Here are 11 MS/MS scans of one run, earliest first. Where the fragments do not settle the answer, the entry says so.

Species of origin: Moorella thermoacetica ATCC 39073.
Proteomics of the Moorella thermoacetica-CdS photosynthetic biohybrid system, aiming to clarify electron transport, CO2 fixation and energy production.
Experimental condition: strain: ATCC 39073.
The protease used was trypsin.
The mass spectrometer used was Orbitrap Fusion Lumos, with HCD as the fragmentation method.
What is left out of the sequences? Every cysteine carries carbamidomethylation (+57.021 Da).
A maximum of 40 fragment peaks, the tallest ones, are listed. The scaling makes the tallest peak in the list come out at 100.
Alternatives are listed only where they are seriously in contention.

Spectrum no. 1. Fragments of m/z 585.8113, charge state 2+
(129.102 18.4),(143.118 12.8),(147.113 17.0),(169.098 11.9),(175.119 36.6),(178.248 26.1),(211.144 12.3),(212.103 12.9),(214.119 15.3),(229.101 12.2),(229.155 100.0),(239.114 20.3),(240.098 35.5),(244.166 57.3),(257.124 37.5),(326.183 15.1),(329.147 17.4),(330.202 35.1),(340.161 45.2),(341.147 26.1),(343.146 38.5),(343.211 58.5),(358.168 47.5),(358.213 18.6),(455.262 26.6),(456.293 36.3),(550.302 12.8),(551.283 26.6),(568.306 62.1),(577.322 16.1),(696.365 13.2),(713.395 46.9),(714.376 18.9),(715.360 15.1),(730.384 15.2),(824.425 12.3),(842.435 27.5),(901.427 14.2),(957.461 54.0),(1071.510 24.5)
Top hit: GLVWHTQGSGK selected as M+1
Match probability: 30%
Assigned peaks:
(129.102 18.4) (y1-H2O),(143.118 12.8) (a2),(147.113 17.0) (y1),(169.098 11.9) (unassigned),(175.119 36.6) (unassigned),(178.248 26.1) (unassigned),(211.144 12.3) (unassigned),(212.103 12.9) (unassigned),(214.119 15.3) (unassigned),(229.101 12.2) (unassigned),(229.155 100.0) (unassigned),(239.114 20.3) (unassigned),(240.098 35.5) (unassigned),(244.166 57.3) (unassigned),(257.124 37.5) (unassigned),(326.183 15.1) (unassigned),(329.147 17.4) (unassigned),(330.202 35.1) (unassigned),(340.161 45.2) (unassigned),(341.147 26.1) (unassigned),(343.146 38.5) (unassigned),(343.211 58.5) (unassigned),(358.168 47.5) (unassigned),(358.213 18.6) (unassigned),(455.262 26.6) (unassigned),(456.293 36.3) (unassigned),(550.302 12.8) (unassigned),(551.283 26.6) (unassigned),(568.306 62.1) (unassigned),(577.322 16.1) (unassigned),(696.365 13.2) (unassigned),(713.395 46.9) (unassigned),(714.376 18.9) (unassigned),(715.360 15.1) (unassigned),(730.384 15.2) (unassigned),(824.425 12.3) (unassigned),(842.435 27.5) (unassigned),(901.427 14.2) (unassigned),(957.461 54.0) (unassigned),(1071.510 24.5) (unassigned)

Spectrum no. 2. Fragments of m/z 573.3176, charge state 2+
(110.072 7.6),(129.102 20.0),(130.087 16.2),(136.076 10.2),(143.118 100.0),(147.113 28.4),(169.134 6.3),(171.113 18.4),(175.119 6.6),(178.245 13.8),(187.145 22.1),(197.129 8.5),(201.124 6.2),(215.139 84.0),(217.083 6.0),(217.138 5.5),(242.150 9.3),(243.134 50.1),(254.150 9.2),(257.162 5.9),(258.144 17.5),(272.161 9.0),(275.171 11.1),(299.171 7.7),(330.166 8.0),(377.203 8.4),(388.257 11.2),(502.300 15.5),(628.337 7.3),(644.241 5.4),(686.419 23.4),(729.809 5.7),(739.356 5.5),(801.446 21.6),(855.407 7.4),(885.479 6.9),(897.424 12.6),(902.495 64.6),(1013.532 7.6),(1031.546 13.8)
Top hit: LETDIANLQK selected as M+1
Match probability: 99%
Assigned peaks:
(110.072 7.6) (unassigned),(129.102 20.0) (y1-H2O),(130.087 16.2) (y1-NH3),(136.076 10.2) (unassigned),(143.118 100.0) (unassigned),(147.113 28.4) (y1),(169.134 6.3) (unassigned),(171.113 18.4) (unassigned),(175.119 6.6) (unassigned),(178.245 13.8) (unassigned),(187.145 22.1) (unassigned),(197.129 8.5) (unassigned),(201.124 6.2) (unassigned),(215.139 84.0) (a2),(217.083 6.0) (int. TD),(217.138 5.5) (unassigned),(242.150 9.3) (int. LQ),(243.134 50.1) (b2),(254.150 9.2) (unassigned),(257.162 5.9) (y2-H2O),(258.144 17.5) (y2-NH3),(272.161 9.0) (unassigned),(275.171 11.1) (y2),(299.171 7.7) (int. IAN),(330.166 8.0) (int. TDI),(377.203 8.4) (unassigned),(388.257 11.2) (y3),(502.300 15.5) (y4),(628.337 7.3) (unassigned),(644.241 5.4) (unassigned),(686.419 23.4) (y6),(729.809 5.7) (unassigned),(739.356 5.5) (b7-H2O),(801.446 21.6) (y7),(855.407 7.4) (unassigned),(885.479 6.9) (unassigned),(897.424 12.6) (unassigned),(902.495 64.6) (y8),(1013.532 7.6) (y9-H2O),(1031.546 13.8) (y9)

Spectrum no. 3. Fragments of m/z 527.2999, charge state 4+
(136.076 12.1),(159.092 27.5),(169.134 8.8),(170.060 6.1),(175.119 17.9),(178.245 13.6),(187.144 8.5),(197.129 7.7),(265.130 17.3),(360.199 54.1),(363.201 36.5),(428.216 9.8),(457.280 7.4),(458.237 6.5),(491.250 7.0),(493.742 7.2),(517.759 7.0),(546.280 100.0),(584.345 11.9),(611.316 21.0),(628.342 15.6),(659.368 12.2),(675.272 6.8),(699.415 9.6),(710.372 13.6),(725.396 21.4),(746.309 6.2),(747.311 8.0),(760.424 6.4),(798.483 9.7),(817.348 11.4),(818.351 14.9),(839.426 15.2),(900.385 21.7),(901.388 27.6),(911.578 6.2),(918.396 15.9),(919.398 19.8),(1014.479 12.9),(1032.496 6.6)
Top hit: VRPEEVEVGQAIVIKPGER selected as M+1
Match probability: 99%
Protein's organism: Moorella thermoacetica
Assigned peaks:
(136.076 12.1) (unassigned),(159.092 27.5) (unassigned),(169.134 8.8) (unassigned),(170.060 6.1) (unassigned),(175.119 17.9) (y1),(178.245 13.6) (unassigned),(187.144 8.5) (unassigned),(197.129 7.7) (unassigned),(265.130 17.3) (unassigned),(360.199 54.1) (unassigned),(363.201 36.5) (unassigned),(428.216 9.8) (unassigned),(457.280 7.4) (unassigned),(458.237 6.5) (y4),(491.250 7.0) (unassigned),(493.742 7.2) (unassigned),(517.759 7.0) (unassigned),(546.280 100.0) (unassigned),(584.345 11.9) (y11++),(611.316 21.0) (b5),(628.342 15.6) (unassigned),(659.368 12.2) (unassigned),(675.272 6.8) (unassigned),(699.415 9.6) (y6),(710.372 13.6) (unassigned),(725.396 21.4) (unassigned),(746.309 6.2) (unassigned),(747.311 8.0) (unassigned),(760.424 6.4) (b14++),(798.483 9.7) (y7),(817.348 11.4) (unassigned),(818.351 14.9) (unassigned),(839.426 15.2) (b7),(900.385 21.7) (unassigned),(901.388 27.6) (unassigned),(911.578 6.2) (y8),(918.396 15.9) (unassigned),(919.398 19.8) (unassigned),(1014.479 12.9) (unassigned),(1032.496 6.6) (unassigned)

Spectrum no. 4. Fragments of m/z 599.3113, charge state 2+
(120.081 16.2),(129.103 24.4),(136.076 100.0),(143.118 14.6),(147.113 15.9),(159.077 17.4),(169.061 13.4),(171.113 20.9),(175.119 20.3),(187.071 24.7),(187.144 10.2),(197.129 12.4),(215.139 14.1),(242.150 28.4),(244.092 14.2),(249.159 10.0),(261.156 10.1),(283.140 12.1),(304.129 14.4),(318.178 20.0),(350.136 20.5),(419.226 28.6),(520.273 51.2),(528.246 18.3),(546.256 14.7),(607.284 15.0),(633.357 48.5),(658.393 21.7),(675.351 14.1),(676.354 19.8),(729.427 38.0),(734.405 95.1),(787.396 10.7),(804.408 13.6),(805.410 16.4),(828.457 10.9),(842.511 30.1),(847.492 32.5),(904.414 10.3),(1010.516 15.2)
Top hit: EGYLTLTTGNK selected as M+1
Match probability: 99%
Assigned peaks:
(120.081 16.2) (unassigned),(129.103 24.4) (y1-H2O),(136.076 100.0) (imm(Y)),(143.118 14.6) (unassigned),(147.113 15.9) (y1),(159.077 17.4) (a2),(169.061 13.4) (b2-H2O),(171.113 20.9) (unassigned),(175.119 20.3) (unassigned),(187.071 24.7) (b2),(187.144 10.2) (int. LT-CO),(197.129 12.4) (int. LT-H2O),(215.139 14.1) (int. LT),(242.150 28.4) (unassigned),(244.092 14.2) (unassigned),(249.159 10.0) (unassigned),(261.156 10.1) (y2),(283.140 12.1) (unassigned),(304.129 14.4) (unassigned),(318.178 20.0) (y3),(350.136 20.5) (b3),(419.226 28.6) (y4),(520.273 51.2) (y5),(528.246 18.3) (unassigned),(546.256 14.7) (b5-H2O),(607.284 15.0) (unassigned),(633.357 48.5) (y6),(658.393 21.7) (unassigned),(675.351 14.1) (unassigned),(676.354 19.8) (unassigned),(729.427 38.0) (unassigned),(734.405 95.1) (y7),(787.396 10.7) (unassigned),(804.408 13.6) (unassigned),(805.410 16.4) (unassigned),(828.457 10.9) (unassigned),(842.511 30.1) (unassigned),(847.492 32.5) (y8),(904.414 10.3) (unassigned),(1010.516 15.2) (unassigned)

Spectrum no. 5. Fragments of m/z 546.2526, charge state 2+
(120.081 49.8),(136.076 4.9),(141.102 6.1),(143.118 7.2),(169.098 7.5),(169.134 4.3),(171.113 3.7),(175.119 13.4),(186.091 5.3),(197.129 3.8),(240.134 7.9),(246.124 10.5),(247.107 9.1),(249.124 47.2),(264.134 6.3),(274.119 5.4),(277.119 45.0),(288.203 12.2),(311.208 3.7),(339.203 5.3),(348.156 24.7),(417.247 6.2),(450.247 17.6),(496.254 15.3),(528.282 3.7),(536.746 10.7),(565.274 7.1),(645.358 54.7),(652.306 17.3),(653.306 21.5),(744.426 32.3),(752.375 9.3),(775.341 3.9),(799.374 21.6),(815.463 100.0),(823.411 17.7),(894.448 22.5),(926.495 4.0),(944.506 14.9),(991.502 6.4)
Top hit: QYFSDAGFR selected as M+1
Match probability: 99%
Protein's organism: Moorella thermoacetica
Assigned peaks:
(120.081 49.8) (imm(F)),(136.076 4.9) (imm(Y)),(141.102 6.1) (unassigned),(143.118 7.2) (unassigned),(169.098 7.5) (unassigned),(169.134 4.3) (unassigned),(171.113 3.7) (unassigned),(175.119 13.4) (y1),(186.091 5.3) (unassigned),(197.129 3.8) (unassigned),(240.134 7.9) (unassigned),(246.124 10.5) (unassigned),(247.107 9.1) (unassigned),(249.124 47.2) (unassigned),(264.134 6.3) (a2),(274.119 5.4) (b2-H2O),(277.119 45.0) (unassigned),(288.203 12.2) (unassigned),(311.208 3.7) (unassigned),(339.203 5.3) (unassigned),(348.156 24.7) (unassigned),(417.247 6.2) (unassigned),(450.247 17.6) (y4),(496.254 15.3) (unassigned),(528.282 3.7) (unassigned),(536.746 10.7) (prec-H2O++),(565.274 7.1) (y5),(645.358 54.7) (unassigned),(652.306 17.3) (y6),(653.306 21.5) (y6 isotope),(744.426 32.3) (unassigned),(752.375 9.3) (unassigned),(775.341 3.9) (unassigned),(799.374 21.6) (y7),(815.463 100.0) (unassigned),(823.411 17.7) (unassigned),(894.448 22.5) (unassigned),(926.495 4.0) (unassigned),(944.506 14.9) (unassigned),(991.502 6.4) (unassigned)

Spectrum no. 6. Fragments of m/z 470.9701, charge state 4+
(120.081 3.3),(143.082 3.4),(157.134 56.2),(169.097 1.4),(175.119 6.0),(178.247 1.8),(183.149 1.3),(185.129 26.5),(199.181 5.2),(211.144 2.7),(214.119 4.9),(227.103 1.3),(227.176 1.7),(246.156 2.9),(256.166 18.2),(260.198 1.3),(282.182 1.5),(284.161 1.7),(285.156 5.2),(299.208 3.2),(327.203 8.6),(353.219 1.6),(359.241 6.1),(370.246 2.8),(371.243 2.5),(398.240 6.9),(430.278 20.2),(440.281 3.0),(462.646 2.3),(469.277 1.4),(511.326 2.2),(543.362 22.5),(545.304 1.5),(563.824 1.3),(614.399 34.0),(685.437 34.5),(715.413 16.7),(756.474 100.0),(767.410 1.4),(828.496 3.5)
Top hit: unidentified

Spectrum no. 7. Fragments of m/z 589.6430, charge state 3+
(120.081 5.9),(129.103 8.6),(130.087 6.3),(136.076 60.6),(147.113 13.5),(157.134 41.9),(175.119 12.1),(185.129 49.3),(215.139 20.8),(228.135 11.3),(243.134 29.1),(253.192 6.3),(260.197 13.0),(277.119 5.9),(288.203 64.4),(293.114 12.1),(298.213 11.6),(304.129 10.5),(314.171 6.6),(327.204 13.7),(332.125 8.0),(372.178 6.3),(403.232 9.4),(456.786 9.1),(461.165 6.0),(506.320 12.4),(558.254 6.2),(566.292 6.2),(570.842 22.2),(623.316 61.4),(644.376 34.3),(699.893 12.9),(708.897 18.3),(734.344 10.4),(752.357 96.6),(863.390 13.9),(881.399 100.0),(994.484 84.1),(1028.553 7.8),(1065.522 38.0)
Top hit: EGYEFEVSRPQAIIK selected as M+1
Match probability: 99%
Assigned peaks:
(120.081 5.9) (imm(F)),(129.103 8.6) (y1-H2O),(130.087 6.3) (y1-NH3),(136.076 60.6) (imm(Y)),(147.113 13.5) (y1),(157.134 41.9) (unassigned),(175.119 12.1) (unassigned),(185.129 49.3) (unassigned),(215.139 20.8) (unassigned),(228.135 11.3) (unassigned),(243.134 29.1) (unassigned),(253.192 6.3) (unassigned),(260.197 13.0) (y2),(277.119 5.9) (unassigned),(288.203 64.4) (unassigned),(293.114 12.1) (unassigned),(298.213 11.6) (int. AII),(304.129 10.5) (unassigned),(314.171 6.6) (unassigned),(327.204 13.7) (unassigned),(332.125 8.0) (b3-H2O),(372.178 6.3) (unassigned),(403.232 9.4) (unassigned),(456.786 9.1) (y8++),(461.165 6.0) (b4-H2O),(506.320 12.4) (y9++),(558.254 6.2) (unassigned),(566.292 6.2) (unassigned),(570.842 22.2) (y10++),(623.316 61.4) (unassigned),(644.376 34.3) (y11++),(699.893 12.9) (y12-H2O++),(708.897 18.3) (y12++),(734.344 10.4) (unassigned),(752.357 96.6) (unassigned),(863.390 13.9) (unassigned),(881.399 100.0) (unassigned),(994.484 84.1) (unassigned),(1028.553 7.8) (unassigned),(1065.522 38.0) (unassigned)

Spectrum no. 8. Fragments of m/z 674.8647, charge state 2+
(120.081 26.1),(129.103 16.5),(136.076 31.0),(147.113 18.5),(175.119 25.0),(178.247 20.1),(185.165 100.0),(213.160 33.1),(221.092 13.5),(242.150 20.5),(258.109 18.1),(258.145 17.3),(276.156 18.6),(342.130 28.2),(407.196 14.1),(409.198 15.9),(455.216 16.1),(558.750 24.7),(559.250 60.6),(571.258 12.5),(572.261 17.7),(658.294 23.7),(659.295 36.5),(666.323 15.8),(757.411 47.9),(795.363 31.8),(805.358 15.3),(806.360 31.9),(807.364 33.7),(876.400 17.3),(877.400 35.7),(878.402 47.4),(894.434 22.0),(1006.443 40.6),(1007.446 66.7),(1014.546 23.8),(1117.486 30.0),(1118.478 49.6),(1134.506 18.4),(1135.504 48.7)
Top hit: YGIGSLPVVEEGK selected as M+1
Match probability: 75%
Assigned peaks:
(120.081 26.1) (unassigned),(129.103 16.5) (y1-H2O),(136.076 31.0) (imm(Y)),(147.113 18.5) (y1),(175.119 25.0) (unassigned),(178.247 20.1) (unassigned),(185.165 100.0) (unassigned),(213.160 33.1) (unassigned),(221.092 13.5) (b2),(242.150 20.5) (unassigned),(258.109 18.1) (unassigned),(258.145 17.3) (unassigned),(276.156 18.6) (unassigned),(342.130 28.2) (unassigned),(407.196 14.1) (unassigned),(409.198 15.9) (unassigned),(455.216 16.1) (unassigned),(558.750 24.7) (unassigned),(559.250 60.6) (unassigned),(571.258 12.5) (unassigned),(572.261 17.7) (unassigned),(658.294 23.7) (unassigned),(659.295 36.5) (unassigned),(666.323 15.8) (unassigned),(757.411 47.9) (y7),(795.363 31.8) (unassigned),(805.358 15.3) (unassigned),(806.360 31.9) (unassigned),(807.364 33.7) (unassigned),(876.400 17.3) (unassigned),(877.400 35.7) (unassigned),(878.402 47.4) (unassigned),(894.434 22.0) (unassigned),(1006.443 40.6) (unassigned),(1007.446 66.7) (unassigned),(1014.546 23.8) (y10),(1117.486 30.0) (unassigned),(1118.478 49.6) (unassigned),(1134.506 18.4) (unassigned),(1135.504 48.7) (unassigned)

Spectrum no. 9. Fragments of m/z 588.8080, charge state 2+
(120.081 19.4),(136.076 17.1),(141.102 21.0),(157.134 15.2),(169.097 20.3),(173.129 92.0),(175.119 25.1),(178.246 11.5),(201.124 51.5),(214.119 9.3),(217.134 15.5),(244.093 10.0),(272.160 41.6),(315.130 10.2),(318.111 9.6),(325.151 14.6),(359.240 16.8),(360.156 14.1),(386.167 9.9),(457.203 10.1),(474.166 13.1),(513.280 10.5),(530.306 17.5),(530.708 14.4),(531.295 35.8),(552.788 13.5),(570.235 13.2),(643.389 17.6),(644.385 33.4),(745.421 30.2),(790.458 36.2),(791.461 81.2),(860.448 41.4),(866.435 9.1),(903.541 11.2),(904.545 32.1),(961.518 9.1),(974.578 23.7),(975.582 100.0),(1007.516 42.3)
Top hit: APFDTLGDALR selected as M+1
Match probability: 99%
Assigned peaks:
(120.081 19.4) (imm(F)),(136.076 17.1) (unassigned),(141.102 21.0) (a2),(157.134 15.2) (unassigned),(169.097 20.3) (b2),(173.129 92.0) (unassigned),(175.119 25.1) (y1),(178.246 11.5) (unassigned),(201.124 51.5) (unassigned),(214.119 9.3) (unassigned),(217.134 15.5) (unassigned),(244.093 10.0) (int. GDA),(272.160 41.6) (int. TLG),(315.130 10.2) (unassigned),(318.111 9.6) (unassigned),(325.151 14.6) (unassigned),(359.240 16.8) (y3),(360.156 14.1) (int. PFD),(386.167 9.9) (unassigned),(457.203 10.1) (unassigned),(474.166 13.1) (unassigned),(513.280 10.5) (y5-H2O),(530.306 17.5) (unassigned),(530.708 14.4) (unassigned),(531.295 35.8) (y5),(552.788 13.5) (y10++),(570.235 13.2) (unassigned),(643.389 17.6) (unassigned),(644.385 33.4) (unassigned),(745.421 30.2) (y7),(790.458 36.2) (unassigned),(791.461 81.2) (unassigned),(860.448 41.4) (y8),(866.435 9.1) (unassigned),(903.541 11.2) (unassigned),(904.545 32.1) (unassigned),(961.518 9.1) (unassigned),(974.578 23.7) (unassigned),(975.582 100.0) (unassigned),(1007.516 42.3) (y9)

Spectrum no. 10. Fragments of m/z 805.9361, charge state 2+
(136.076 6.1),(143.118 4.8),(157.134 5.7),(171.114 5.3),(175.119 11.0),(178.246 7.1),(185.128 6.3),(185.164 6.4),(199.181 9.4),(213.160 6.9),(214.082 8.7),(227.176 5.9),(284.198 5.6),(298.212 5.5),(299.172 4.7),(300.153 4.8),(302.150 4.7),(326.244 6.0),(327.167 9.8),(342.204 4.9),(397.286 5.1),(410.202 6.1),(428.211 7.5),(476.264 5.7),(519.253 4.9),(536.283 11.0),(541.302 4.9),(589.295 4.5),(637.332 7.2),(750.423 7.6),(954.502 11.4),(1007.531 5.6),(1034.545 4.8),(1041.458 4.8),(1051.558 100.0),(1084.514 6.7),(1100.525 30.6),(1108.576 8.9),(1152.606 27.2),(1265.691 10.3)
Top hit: GSSLLTPGFLTPTYR selected as M+1
Match probability: 99%
Protein's organism: Moorella thermoacetica
Assigned peaks:
(136.076 6.1) (imm(Y)),(143.118 4.8) (unassigned),(157.134 5.7) (unassigned),(171.114 5.3) (unassigned),(175.119 11.0) (y1),(178.246 7.1) (unassigned),(185.128 6.3) (unassigned),(185.164 6.4) (unassigned),(199.181 9.4) (int. LL-CO),(213.160 6.9) (unassigned),(214.082 8.7) (b3-H2O),(227.176 5.9) (int. LL),(284.198 5.6) (unassigned),(298.212 5.5) (unassigned),(299.172 4.7) (unassigned),(300.153 4.8) (int. TPT),(302.150 4.7) (int. PGF),(326.244 6.0) (unassigned),(327.167 9.8) (b4-H2O),(342.204 4.9) (unassigned),(397.286 5.1) (unassigned),(410.202 6.1) (unassigned),(428.211 7.5) (unassigned),(476.264 5.7) (unassigned),(519.253 4.9) (y4-NH3),(536.283 11.0) (y4),(541.302 4.9) (b6-H2O),(589.295 4.5) (unassigned),(637.332 7.2) (y5),(750.423 7.6) (y6),(954.502 11.4) (y8),(1007.531 5.6) (unassigned),(1034.545 4.8) (unassigned),(1041.458 4.8) (unassigned),(1051.558 100.0) (y9),(1084.514 6.7) (unassigned),(1100.525 30.6) (unassigned),(1108.576 8.9) (unassigned),(1152.606 27.2) (y10),(1265.691 10.3) (y11)

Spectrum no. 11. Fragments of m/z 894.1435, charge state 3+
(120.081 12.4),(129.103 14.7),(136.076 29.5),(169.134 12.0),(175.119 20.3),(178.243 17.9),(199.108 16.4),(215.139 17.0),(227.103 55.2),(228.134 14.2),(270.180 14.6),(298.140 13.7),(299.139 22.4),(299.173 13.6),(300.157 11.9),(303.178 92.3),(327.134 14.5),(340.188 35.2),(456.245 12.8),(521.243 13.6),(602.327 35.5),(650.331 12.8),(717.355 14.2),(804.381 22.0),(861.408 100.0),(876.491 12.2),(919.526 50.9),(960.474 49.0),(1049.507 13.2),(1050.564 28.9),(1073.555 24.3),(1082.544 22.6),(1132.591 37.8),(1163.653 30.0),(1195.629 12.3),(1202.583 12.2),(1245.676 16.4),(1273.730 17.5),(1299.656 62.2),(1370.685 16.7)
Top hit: GVLDAVN[+0.9840]NINAIIAPELVGSDALDQR selected as M+2
Match probability: 35%
Other possibilities: GVLDAVNNIN[+0.9840]AIIAPELVGSDALDQR selected as M+2 (prob. 30%); GVLDAVNN[+0.9840]INAIIAPELVGSDALDQR selected as M+2 (prob. 25%)
Assigned peaks (first sequence):
(120.081 12.4) (unassigned),(129.103 14.7) (a2),(136.076 29.5) (unassigned),(169.134 12.0) (unassigned),(175.119 20.3) (y1),(178.243 17.9) (unassigned),(199.108 16.4) (int. PE-CO),(215.139 17.0) (unassigned),(227.103 55.2) (int. PE),(228.134 14.2) (int. NI),(270.180 14.6) (b3),(298.140 13.7) (int. APE),(299.139 22.4) (unassigned),(299.173 13.6) (int. INA),(300.157 11.9) (int. LDA),(303.178 92.3) (y2),(327.134 14.5) (unassigned),(340.188 35.2) (int. PEL),(456.245 12.8) (b5),(521.243 13.6) (unassigned),(602.327 35.5) (y5),(650.331 12.8) (y12++),(717.355 14.2) (y6),(804.381 22.0) (y7),(861.408 100.0) (y8),(876.491 12.2) (unassigned),(919.526 50.9) (unassigned),(960.474 49.0) (y9),(1049.507 13.2) (unassigned),(1050.564 28.9) (unassigned),(1073.555 24.3) (y10),(1082.544 22.6) (b11),(1132.591 37.8) (unassigned),(1163.653 30.0) (unassigned),(1195.629 12.3) (b12),(1202.583 12.2) (y11),(1245.676 16.4) (unassigned),(1273.730 17.5) (unassigned),(1299.656 62.2) (y12),(1370.685 16.7) (y13)